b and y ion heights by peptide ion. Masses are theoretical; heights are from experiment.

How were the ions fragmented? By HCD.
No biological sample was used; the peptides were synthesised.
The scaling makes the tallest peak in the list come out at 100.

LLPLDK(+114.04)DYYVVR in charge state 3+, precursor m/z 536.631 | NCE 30
* 175.119 -> 5 y1
* 227.175 -> 13 b2
* 268.663 -> 2 y4^2+
* 274.187 -> 6 y2
* 373.256 -> 14 y3
* 528.777 -> 2 y7^2+
* 536.319 -> 25 y4
* 586.291 -> 4 y8^2+
* 642.833 -> 4 y9^2+
* 691.359 -> 100 y10^2+
* 699.382 -> 9 y5
* 747.901 -> 2 y11^2+
* 814.409 -> 5 y6
* 1056.547 -> 3 y7
* 1171.574 -> 8 y8
* 1284.658 -> 2 y9

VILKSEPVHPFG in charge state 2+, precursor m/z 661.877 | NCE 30
* 213.160 -> 51 b2
* 223.108 -> 12 y2
* 320.160 -> 100 y3
* 326.244 -> 8 b3
* 454.339 -> 3 b4
* 457.219 -> 10 y4
* 499.259 -> 17 y9^2+
* 502.300 -> 13 b9^2+
* 541.371 -> 4 b5
* 550.827 -> 3 b10^2+
* 555.801 -> 21 y10^2+
* 612.343 -> 7 y11^2+
* 624.361 -> 6 b11^2+
* 653.341 -> 17 y6
* 670.413 -> 7 b6
* 782.383 -> 3 y7
* 866.535 -> 12 b8
* 869.415 -> 39 y8
* 997.510 -> 20 y9
* 1003.594 -> 42 b9
* 1110.594 -> 20 y10

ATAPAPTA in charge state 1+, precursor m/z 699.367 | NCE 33
* 191.103 -> 7 y2
* 244.129 -> 2 b3
* 288.155 -> 100 y3
* 341.182 -> 9 b4
* 359.193 -> 7 y4
* 412.219 -> 5 b5
* 456.245 -> 31 y5
* 509.272 -> 1 b6
* 527.282 -> 6 y6

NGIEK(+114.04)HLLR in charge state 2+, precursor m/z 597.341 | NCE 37
* 172.072 -> 48 b2
* 175.119 -> 55 y1
* 285.156 -> 26 b3
* 288.203 -> 35 y2
* 390.746 -> 11 y5^2+
* 401.287 -> 25 y3
* 511.809 -> 11 y7^2+
* 538.346 -> 68 y4
* 540.320 -> 26 y8^2+
* 780.484 -> 43 y5
* 909.526 -> 100 y6

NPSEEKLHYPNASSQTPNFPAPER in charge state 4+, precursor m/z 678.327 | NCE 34
* 175.119 -> 10 y1
* 201.111 -> 1 y3^2+
* 212.103 -> 36 b2
* 285.156 -> 14 y5^2+
* 299.135 -> 2 b3
* 358.690 -> 2 y6^2+
* 401.214 -> 19 y3
* 428.178 -> 2 b4
* 464.238 -> 7 y8^2+
* 472.251 -> 15 y4
* 549.764 -> 2 b9^2+
* 557.220 -> 2 b5
* 569.304 -> 100 y5
* 598.291 -> 1 b10^2+
* 655.312 -> 2 b11^2+
* 690.831 -> 3 b12^2+
* 716.373 -> 16 y6
* 734.347 -> 3 b13^2+
* 777.863 -> 5 b14^2+
* 798.399 -> 4 b7
* 830.416 -> 10 y7
* 841.892 -> 5 b15^2+
* 888.421 -> 2 y16^2+
* 892.416 -> 6 b16^2+
* 927.468 -> 22 y8
* 935.458 -> 4 b8
* 997.964 -> 3 b18^2+
* 1028.516 -> 2 y9
* 1098.521 -> 7 b9

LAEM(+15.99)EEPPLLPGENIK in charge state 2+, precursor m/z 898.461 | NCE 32
* 147.113 -> 2 y1
* 185.128 -> 7 b2
* 260.197 -> 1 y2
* 314.171 -> 9 b3
* 374.240 -> 4 y3
* 461.206 -> 8 b4
* 539.319 -> 11 y10^2+
* 560.304 -> 3 y5
* 590.249 -> 7 b5
* 657.357 -> 84 y6
* 719.292 -> 10 b6
* 770.441 -> 14 y7
* 816.344 -> 1 b7
* 883.525 -> 3 y8
* 980.578 -> 12 y9
* 1026.481 -> 4 b9
* 1077.630 -> 100 y10
* 1139.565 -> 5 b10
* 1206.673 -> 6 y11
* 1335.715 -> 5 y12

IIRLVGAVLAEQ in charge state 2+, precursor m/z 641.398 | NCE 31
* 147.076 -> 100 y1
* 276.119 -> 27 y2
* 347.156 -> 20 y3
* 362.247 -> 5 b7^2+
* 383.277 -> 7 b3
* 411.782 -> 21 b8^2+
* 460.240 -> 13 y4
* 468.324 -> 14 b9^2+
* 496.361 -> 3 b4
* 503.842 -> 4 b10^2+
* 559.309 -> 3 y5
* 595.429 -> 12 b5
* 652.450 -> 4 b6
* 723.488 -> 32 b7
* 822.556 -> 97 b8
* 935.640 -> 71 b9
* 1006.677 -> 73 b10
* 1055.621 -> 3 y10
* 1135.720 -> 63 b11